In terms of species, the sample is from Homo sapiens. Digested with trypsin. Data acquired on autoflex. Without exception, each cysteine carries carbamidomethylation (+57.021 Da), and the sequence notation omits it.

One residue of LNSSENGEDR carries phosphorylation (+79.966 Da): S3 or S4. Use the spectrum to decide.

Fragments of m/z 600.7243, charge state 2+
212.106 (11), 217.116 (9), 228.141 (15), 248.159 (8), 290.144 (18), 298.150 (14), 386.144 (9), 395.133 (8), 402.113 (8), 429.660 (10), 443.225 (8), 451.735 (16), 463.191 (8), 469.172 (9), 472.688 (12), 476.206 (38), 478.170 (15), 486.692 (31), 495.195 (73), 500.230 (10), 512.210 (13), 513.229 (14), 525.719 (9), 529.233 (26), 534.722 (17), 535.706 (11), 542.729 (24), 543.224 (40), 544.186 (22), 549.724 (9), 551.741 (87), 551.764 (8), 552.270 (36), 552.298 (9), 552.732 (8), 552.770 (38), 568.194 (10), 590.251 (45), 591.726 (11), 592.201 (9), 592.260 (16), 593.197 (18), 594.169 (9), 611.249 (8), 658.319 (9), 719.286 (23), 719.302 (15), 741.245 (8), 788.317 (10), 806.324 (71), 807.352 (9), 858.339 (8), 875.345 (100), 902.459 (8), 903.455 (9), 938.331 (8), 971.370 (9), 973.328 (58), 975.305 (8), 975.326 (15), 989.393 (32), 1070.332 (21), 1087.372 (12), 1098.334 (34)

The position is S3, as in LNS(ph)SENGEDR. The ion evidence from b3 at 395.133 and y7 at 806.324 matches a modified S3 and not a modification on S4.

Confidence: 98%
Ions assigned:
* 875.35 = y8-H3PO4
* 551.74 = prec-H3PO4^2+
* 495.20 = y9-H3PO4^2+
* 806.32 = y7
* 973.33 = y8
* 590.25 = y5
* 476.21 = y4
* 989.39 = y9-H3PO4
* 544.19 = y9^2+
* 1070.33 = y9-NH3
* 593.20 = b5-H2O
* 290.14 = y2
* 719.30 = y6
* 478.17 = y8-H2O^2+
* 513.23 = b5-H3PO4
* 1087.37 = y9
* 591.73 = prec-H2O^2+
* 788.32 = y7-H2O
* 594.17 = b5-NH3
* 395.13 = b3